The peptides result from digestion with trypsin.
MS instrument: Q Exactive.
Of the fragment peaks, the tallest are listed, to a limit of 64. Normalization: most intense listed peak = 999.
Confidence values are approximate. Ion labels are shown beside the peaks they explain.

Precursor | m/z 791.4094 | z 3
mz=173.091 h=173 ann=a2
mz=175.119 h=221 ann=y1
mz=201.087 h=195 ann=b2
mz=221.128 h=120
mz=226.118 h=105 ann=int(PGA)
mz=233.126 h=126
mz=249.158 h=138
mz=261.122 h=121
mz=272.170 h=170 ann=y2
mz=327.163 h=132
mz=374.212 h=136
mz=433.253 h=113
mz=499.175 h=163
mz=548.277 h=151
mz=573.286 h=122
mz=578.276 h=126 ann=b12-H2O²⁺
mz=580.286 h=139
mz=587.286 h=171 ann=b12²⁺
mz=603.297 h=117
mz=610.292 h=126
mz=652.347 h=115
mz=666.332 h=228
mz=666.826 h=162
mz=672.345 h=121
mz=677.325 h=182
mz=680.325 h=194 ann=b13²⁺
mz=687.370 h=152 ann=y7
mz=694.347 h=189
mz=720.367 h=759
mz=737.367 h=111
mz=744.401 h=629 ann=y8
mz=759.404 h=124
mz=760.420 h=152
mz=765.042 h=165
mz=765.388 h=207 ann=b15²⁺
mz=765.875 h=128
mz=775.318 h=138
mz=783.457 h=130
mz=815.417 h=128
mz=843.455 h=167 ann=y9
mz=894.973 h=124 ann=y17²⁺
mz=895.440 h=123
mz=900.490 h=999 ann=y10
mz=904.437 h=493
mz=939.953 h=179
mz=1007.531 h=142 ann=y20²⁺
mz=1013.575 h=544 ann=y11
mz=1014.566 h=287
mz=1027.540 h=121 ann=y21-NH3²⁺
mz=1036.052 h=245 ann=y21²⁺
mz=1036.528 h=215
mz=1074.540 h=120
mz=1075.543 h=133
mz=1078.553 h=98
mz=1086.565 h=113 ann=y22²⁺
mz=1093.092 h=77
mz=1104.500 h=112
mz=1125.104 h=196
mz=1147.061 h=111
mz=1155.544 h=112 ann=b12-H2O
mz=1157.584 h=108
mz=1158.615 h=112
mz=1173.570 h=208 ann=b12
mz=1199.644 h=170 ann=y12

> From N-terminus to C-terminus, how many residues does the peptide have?
Residue count: 24.

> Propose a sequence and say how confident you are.
AETGPGAHTITHWLGVGSASAVPR (0.99)

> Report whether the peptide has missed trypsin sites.
No site was missed.